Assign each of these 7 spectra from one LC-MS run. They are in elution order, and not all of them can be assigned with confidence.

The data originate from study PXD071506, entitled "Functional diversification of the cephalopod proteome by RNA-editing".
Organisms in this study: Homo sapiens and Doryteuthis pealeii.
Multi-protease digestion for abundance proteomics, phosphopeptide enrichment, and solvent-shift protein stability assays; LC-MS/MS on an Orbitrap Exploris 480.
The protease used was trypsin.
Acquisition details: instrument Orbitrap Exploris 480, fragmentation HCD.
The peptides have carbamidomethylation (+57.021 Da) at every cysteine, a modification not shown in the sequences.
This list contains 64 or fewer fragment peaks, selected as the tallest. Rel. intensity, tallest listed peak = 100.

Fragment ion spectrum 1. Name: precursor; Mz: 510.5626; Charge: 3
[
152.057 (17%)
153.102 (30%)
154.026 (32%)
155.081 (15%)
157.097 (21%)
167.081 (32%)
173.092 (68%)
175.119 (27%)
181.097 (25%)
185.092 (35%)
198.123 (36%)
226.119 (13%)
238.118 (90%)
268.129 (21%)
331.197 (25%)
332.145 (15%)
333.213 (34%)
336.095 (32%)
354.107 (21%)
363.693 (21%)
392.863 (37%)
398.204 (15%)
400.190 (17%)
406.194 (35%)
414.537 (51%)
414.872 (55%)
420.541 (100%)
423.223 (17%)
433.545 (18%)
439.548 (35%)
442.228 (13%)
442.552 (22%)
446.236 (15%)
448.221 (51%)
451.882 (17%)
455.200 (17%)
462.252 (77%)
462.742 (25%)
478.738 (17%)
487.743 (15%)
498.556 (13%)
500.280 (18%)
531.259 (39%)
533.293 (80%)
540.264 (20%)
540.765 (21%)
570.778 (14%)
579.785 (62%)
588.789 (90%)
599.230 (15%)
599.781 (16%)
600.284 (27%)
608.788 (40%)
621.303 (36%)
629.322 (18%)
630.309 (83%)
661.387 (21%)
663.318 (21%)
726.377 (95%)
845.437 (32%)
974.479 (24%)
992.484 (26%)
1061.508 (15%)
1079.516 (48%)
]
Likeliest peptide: ATTPSES[+79.9663]DKAESVK (0.80); else ATT[+79.9663]PSESDKAESVK (0.10)
The fragments leave the site open.
Protein: Neurofilament protein (NF220, Q25388)
Interpreted peaks (best match): 155.081 is b2-H2O, 173.092 is b2, 331.197 is y6 2+, 333.213 is y3, 423.223 is y8-H3PO4 2+, 462.252 is y4, 487.743 is y9-H3PO4 2+, 531.259 is y10-H3PO4 2+, 533.293 is y5, 579.785 is y11-H3PO4 2+, 599.230 is b11 2+, 630.309 is y12-H3PO4 2+, 661.387 is y6, 845.437 is y8-H3PO4, 974.479 is y9-H3PO4, 1061.508 is y10-H3PO4

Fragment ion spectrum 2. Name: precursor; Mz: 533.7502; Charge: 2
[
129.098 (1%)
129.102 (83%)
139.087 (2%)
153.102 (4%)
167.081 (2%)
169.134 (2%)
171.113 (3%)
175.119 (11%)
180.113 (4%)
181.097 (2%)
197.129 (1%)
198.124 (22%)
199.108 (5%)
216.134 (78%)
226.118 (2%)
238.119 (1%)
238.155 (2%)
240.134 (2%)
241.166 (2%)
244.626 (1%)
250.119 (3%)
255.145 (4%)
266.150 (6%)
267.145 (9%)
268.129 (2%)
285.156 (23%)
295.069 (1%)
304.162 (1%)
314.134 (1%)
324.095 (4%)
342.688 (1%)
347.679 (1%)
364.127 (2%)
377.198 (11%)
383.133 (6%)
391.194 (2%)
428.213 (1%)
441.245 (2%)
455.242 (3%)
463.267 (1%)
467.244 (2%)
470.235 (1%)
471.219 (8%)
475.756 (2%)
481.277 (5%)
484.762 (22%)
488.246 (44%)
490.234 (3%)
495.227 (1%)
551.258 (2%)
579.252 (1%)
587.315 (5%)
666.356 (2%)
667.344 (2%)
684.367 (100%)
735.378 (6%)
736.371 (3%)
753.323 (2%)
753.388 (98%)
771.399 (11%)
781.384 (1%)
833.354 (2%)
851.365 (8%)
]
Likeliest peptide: SKS[+79.9663]PVPSER (0.99)
Mass error: +0.2 ppm | Bond coverage: 8 of 8 | Protein: Neurofilament protein (NF220, Q25388)
Interpreted peaks: 169.134 is int PV-CO, 175.119 is y1, 197.129 is int PV, 198.124 is b2-H2O, 199.108 is b2-NH3, 216.134 is b2, 244.626 is y4 2+, 285.156 is b3-H3PO4, 304.162 is y2, 314.134 is int PSE, 342.688 is y6 2+, 364.127 is int S[+79.9663]PV, 377.198 is y7-H3PO4 2+, 383.133 is b3, 391.194 is y3, 441.245 is y8-H3PO4 2+, 470.235 is y4-H2O, 471.219 is y4-NH3, 481.277 is b5-H3PO4, 484.762 is parent-H3PO4 2+, 488.246 is y4, 490.234 is y8 2+, 551.258 is a5, 579.252 is b5, 587.315 is y5, 666.356 is y6-H2O, 667.344 is y6-NH3, 684.367 is y6, 753.388 is y7-H3PO4, 833.354 is y7-H2O, 851.365 is y7

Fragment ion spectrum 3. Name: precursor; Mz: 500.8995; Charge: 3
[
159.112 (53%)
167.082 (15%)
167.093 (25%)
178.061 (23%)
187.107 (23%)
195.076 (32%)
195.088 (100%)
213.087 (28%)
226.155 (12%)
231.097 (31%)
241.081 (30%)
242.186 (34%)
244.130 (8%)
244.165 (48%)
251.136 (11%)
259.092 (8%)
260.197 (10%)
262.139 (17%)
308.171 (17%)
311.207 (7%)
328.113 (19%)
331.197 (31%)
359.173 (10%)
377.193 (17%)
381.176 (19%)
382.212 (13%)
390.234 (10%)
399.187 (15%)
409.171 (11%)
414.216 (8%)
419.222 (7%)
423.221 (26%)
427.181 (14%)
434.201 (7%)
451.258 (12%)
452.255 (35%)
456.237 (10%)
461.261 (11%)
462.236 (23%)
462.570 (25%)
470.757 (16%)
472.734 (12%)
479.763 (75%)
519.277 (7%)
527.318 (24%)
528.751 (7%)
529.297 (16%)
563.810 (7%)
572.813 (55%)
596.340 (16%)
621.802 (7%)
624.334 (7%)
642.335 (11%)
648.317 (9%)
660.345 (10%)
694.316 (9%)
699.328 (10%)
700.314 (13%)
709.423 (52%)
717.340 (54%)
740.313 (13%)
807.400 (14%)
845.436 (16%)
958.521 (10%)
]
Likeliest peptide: EESVLKS[+79.9663]EEKDK (0.99)
Mass error: +0.7 ppm | Bond coverage: 6 of 11 | Protein: Neurofilament protein (NF220, Q25388)
Interpreted peaks: 187.107 is y3-NH3 2+, 231.097 is a2, 241.081 is b2-H2O, 244.130 is y2-H2O, 251.136 is y4-H2O 2+, 259.092 is b2, 262.139 is y2, 328.113 is b3-H2O, 359.173 is y6-H3PO4 2+, 390.234 is y3, 423.221 is y7-H3PO4 2+, 479.763 is y8-H3PO4 2+, 519.277 is y4, 528.751 is y8 2+, 529.297 is y9-H3PO4 2+, 572.813 is y10-H3PO4 2+, 621.802 is y10 2+, 648.317 is y5, 717.340 is y6-H3PO4, 845.436 is y7-H3PO4, 958.521 is y8-H3PO4

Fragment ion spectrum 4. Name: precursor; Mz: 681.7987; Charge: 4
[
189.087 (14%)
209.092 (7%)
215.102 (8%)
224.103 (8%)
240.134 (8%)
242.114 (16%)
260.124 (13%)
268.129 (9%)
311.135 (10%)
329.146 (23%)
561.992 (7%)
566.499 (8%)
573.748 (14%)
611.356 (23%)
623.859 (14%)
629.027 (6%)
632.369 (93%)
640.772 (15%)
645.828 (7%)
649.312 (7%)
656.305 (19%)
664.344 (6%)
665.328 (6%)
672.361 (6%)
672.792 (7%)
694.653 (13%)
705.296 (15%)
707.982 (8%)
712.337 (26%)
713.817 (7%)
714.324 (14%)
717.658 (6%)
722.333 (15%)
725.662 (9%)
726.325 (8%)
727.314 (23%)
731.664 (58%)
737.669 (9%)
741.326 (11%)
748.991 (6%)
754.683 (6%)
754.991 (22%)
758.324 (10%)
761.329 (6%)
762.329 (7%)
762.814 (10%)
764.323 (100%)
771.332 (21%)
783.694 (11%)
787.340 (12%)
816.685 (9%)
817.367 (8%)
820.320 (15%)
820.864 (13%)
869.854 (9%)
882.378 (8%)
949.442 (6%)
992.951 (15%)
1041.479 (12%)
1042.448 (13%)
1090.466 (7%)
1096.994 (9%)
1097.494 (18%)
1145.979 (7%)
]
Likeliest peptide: SATSPTPSEKVDDESSARS[+79.9663]PTHSDR (0.70); else SATSPTPSEKVDDESS[+79.9663]ARSPTHSDR (0.10); else SATSPTPSEKVDDES[+79.9663]SARSPTHSDR (0.10)
The fragments leave the site open.
Protein: Neurofilament protein (NF220, Q25388)
Interpreted peaks (best match): 242.114 is b3-H2O, 260.124 is b3, 329.146 is b4-H2O, 640.772 is y11 2+, 656.305 is y12-H3PO4 2+, 705.296 is y12 2+, 712.337 is y6, 713.817 is b14-H2O 2+, 727.314 is y19 3+, 762.814 is y13 2+, 771.332 is y14-H3PO4 2+, 820.320 is y14 2+, 820.864 is y15-H3PO4 2+, 869.854 is y15 2+, 949.442 is y17-H3PO4 2+, 992.951 is y18-H3PO4 2+, 1041.479 is y19-H3PO4 2+, 1090.466 is y19 2+

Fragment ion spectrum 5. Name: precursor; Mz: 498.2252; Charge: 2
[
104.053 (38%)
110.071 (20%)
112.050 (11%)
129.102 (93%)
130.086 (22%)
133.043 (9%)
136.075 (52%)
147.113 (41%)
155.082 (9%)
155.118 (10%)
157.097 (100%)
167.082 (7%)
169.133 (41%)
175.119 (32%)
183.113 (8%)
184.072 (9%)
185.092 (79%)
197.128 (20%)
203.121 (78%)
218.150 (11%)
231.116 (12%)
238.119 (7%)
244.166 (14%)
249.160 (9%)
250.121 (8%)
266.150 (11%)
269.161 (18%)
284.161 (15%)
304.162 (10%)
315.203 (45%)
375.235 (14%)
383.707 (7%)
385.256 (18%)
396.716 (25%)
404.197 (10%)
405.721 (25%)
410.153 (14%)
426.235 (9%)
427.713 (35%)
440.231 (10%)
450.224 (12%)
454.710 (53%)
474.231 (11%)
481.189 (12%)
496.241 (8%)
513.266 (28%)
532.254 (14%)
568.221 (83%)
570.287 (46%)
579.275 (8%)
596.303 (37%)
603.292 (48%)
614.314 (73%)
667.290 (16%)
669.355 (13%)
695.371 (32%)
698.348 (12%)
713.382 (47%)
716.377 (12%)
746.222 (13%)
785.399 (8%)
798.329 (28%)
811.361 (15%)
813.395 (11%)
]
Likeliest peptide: SPVTS[+79.9663]EPAK (0.95)
Mass error: -1.4 ppm | Bond coverage: 6 of 8 | Protein: Neurofilament protein (NF220, Q25388)
Interpreted peaks: 129.102 is y1-H2O, 130.086 is y1-NH3, 147.113 is y1, 157.097 is a2, 167.082 is b2-H2O, 185.092 is b2, 218.150 is y2, 266.150 is b3-H2O, 284.161 is b3, 315.203 is y3, 405.721 is y8-H3PO4 2+, 426.235 is y4-H2O, 454.710 is y8 2+, 513.266 is y5-H3PO4, 614.314 is y6-H3PO4, 713.382 is y7-H3PO4, 811.361 is y7

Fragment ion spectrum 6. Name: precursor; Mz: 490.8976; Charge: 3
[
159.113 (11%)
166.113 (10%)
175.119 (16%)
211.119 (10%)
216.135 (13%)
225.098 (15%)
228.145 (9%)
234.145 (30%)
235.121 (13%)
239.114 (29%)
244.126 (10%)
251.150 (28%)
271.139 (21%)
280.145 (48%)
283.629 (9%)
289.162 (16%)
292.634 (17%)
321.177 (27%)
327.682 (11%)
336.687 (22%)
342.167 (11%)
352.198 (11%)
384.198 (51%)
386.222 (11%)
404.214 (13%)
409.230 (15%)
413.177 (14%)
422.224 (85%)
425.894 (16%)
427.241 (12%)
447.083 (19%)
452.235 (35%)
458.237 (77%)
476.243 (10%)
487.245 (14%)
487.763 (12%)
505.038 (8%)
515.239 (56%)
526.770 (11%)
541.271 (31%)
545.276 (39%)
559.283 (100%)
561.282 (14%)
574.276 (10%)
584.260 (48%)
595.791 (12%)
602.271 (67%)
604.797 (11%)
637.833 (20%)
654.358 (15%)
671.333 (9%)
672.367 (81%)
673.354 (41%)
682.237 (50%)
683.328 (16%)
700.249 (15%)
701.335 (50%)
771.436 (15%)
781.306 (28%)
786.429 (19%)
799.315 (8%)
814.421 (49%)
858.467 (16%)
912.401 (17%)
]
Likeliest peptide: RASS[+79.9663]MSVLHTSSK (0.60); else RAS[+79.9663]SMSVLHTSSK (0.40)
The fragments leave the site open.
Protein: Isoform 4 of Kinesin light chain (P46825-4)
Interpreted peaks (best match): 211.119 is b2-NH3, 216.135 is y2-H2O, 228.145 is b2, 234.145 is y2, 239.114 is int HT, 251.150 is int LH, 271.139 is y5-H2O 2+, 280.145 is y5 2+, 321.177 is y3, 327.682 is y6-H2O 2+, 336.687 is y6 2+, 352.198 is int LHT, 384.198 is b4-H3PO4, 386.222 is y7 2+, 404.214 is y4-H2O, 413.177 is int HTSS, 422.224 is y4, 458.237 is parent-H3PO4 3+, 476.243 is b9-H3PO4 2+, 515.239 is b5-H3PO4, 526.770 is b10-H3PO4 2+, 541.271 is y5-H2O, 559.283 is y5, 602.271 is b6-H3PO4, 654.358 is y6-H2O, 672.367 is y6, 682.237 is b6-H2O, 700.249 is b6, 701.335 is b7-H3PO4, 771.436 is y7, 781.306 is b7-H2O, 799.315 is b7, 814.421 is b8-H3PO4, 858.467 is y8, 912.401 is b8

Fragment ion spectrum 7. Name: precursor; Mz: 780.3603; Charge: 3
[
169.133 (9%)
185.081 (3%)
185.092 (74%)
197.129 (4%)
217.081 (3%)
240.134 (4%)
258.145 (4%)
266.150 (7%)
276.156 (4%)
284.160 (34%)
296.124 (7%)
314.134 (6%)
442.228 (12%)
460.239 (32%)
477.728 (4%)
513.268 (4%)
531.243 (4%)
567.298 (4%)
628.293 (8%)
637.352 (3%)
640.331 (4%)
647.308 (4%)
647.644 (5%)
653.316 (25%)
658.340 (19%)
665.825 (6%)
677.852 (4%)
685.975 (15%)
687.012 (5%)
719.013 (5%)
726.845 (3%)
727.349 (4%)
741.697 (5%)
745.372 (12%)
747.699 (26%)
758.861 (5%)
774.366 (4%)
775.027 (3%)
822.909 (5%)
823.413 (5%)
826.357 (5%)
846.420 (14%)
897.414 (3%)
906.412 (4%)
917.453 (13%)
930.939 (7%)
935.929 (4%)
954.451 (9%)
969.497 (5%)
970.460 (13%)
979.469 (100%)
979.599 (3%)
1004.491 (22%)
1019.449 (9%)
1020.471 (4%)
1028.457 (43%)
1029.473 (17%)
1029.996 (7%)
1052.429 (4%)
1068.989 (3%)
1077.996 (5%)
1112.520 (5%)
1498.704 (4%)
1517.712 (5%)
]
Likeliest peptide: SPVPSEKADS[+79.9663]EKSATSPTPSEK (0.98)
Mass error: +0.6 ppm | Bond coverage: 9 of 21 | Protein: Neurofilament protein (NF220, Q25388)
Interpreted peaks: 169.133 is int PV-CO, 185.092 is b2, 197.129 is int PV, 217.081 is int SE, 258.145 is y2-H2O, 266.150 is b3-H2O, 276.156 is y2, 284.160 is b3, 296.124 is int PSE-H2O, 314.134 is int PSE, 442.228 is y4-H2O, 460.239 is y4, 513.268 is int PSEKA, 628.293 is int PSEKAD, 640.331 is y6-H2O, 658.340 is y6, 665.825 is y13-H3PO4 2+, 685.975 is y19 3+, 745.372 is y7, 747.699 is parent-H3PO4 3+, 758.861 is y15-H3PO4 2+, 822.909 is y16-H3PO4 2+, 823.413 is y16-H3PO4 2+ M+1, 846.420 is y8, 917.453 is y9, 930.939 is y18-H3PO4 2+, 979.469 is y19-H3PO4 2+, 1004.491 is y10, 1019.449 is y19-H2O 2+, 1028.457 is y19 2+, 1068.989 is y20-H2O 2+, 1077.996 is y20 2+